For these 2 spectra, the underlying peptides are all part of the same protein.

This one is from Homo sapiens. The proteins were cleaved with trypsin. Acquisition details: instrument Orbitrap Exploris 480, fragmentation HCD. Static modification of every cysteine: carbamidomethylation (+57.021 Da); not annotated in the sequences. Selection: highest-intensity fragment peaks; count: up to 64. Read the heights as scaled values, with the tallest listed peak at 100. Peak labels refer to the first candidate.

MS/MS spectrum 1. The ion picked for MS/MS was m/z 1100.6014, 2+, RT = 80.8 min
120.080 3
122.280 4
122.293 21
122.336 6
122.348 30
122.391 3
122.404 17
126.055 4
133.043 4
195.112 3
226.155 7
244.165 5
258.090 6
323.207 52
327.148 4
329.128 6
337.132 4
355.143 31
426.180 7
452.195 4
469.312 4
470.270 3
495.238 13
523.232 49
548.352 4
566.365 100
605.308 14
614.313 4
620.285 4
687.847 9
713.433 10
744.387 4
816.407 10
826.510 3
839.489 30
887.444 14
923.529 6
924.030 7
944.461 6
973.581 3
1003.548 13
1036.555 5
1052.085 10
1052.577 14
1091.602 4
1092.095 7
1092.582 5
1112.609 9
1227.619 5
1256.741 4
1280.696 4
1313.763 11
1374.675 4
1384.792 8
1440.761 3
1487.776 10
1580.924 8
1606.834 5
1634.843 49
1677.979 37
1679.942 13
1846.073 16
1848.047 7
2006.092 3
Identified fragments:
| m/z | ion |
|---|---|
| 244.17 | y2+ +PK |
| 469.31 | y4+ +PK |
| 566.37 | y5+ +P |
| 713.43 | y6+ +F |
| 826.51 | y7+ +L |
| 973.58 | y8+ +F |
| 1256.74 | y11+ +PSV |
| 1313.76 | y12+ +G |
| 1384.79 | y13+ +A |
| 1580.92 | y15+ +PV |
| 1677.98 | y16+ +P |
| 839.49 | y16++ |
| 1846.07 | y18+ +PA |
| 923.53 | y18++ |
| 2006.09 | y19+ +C |
| 1003.55 | y19++ |
| 1052.09 | y20++ +P |
| 195.11 | b2+ +PP |
| 355.14 | b3+ +C |
| 452.20 | b4+ +P |
| 523.23 | b5+ +A |
| 620.29 | b6+ +P |
| 816.41 | b8+ +PV |
| 887.44 | b9+ +A |
| 944.46 | b10+ +G |
| 1227.62 | b13+ +PSV |
| 1374.68 | b14+ +F |
| 1487.78 | b15+ +L |
| 1634.84 | b16+ +F |
| 226.16 | y2-H2O+ |
| 337.13 | b3-H2O+ |
| 327.15 | a3+ |
| 495.24 | a5+ |
| 1606.83 | a16+ |
| 1091.60 | precursor-H2O++ |
| 1092.10 | precursor-NH3++ |
| 258.09 | internal-PC |
| 323.21 | internal-PPK |
| 329.13 | internal-CPA |
| 426.18 | internal-PCPA |
| 120.08 | Imm-F |
| 133.04 | Imm-C(cam) |
| 924.03 | y18++ M+1 |
| 1052.58 | y20++ M+1 |
Candidate: PPCPAPPVAGPSVFLFPPKPK
Match probability: 0.99

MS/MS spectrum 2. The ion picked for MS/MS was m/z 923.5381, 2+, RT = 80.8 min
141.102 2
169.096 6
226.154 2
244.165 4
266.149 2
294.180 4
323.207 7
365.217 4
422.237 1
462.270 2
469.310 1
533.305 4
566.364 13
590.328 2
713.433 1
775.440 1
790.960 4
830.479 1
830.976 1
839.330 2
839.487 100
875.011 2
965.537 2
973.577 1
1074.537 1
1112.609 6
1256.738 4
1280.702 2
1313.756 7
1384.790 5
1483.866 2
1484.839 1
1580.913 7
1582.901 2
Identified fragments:
| m/z | ion |
|---|---|
| 244.17 | y2+ +PK |
| 469.31 | y4+ +PK |
| 566.36 | y5+ +P |
| 713.43 | y6+ +F |
| 973.58 | y8+ +FL |
| 1256.74 | y11+ +PSV |
| 1313.76 | y12+ +G |
| 1384.79 | y13+ +A |
| 1483.87 | y14+ +V |
| 1580.91 | y15+ +P |
| 790.96 | y15++ |
| 839.49 | y16++ +P |
| 875.01 | y17++ +A |
| 169.10 | b2+ +PA |
| 266.15 | b3+ +P |
| 462.27 | b5+ +PV |
| 533.31 | b6+ +A |
| 590.33 | b7+ +G |
| 1280.70 | b13+ |
| 226.15 | y2-H2O+ |
| 830.48 | y16-H2O++ |
| 830.98 | y16-NH3++ |
| 141.10 | a2+ |
| 294.18 | internal-PPV |
| 323.21 | internal-PPK |
| 365.22 | internal-APPV |
| 422.24 | internal-PPVAG |
Candidate: PAPPVAGPSVFLFPPKPK
Match probability: 0.90

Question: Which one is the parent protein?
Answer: Immunoglobulin heavy constant gamma 2 (IGHG2, P01859).

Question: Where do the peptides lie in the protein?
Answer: PPCPAPPVAGPSVFLFPPKPK (107-127), PAPPVAGPSVFLFPPKPK (110-127).

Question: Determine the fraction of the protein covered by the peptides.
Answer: 21 of 395 residues covered (5%).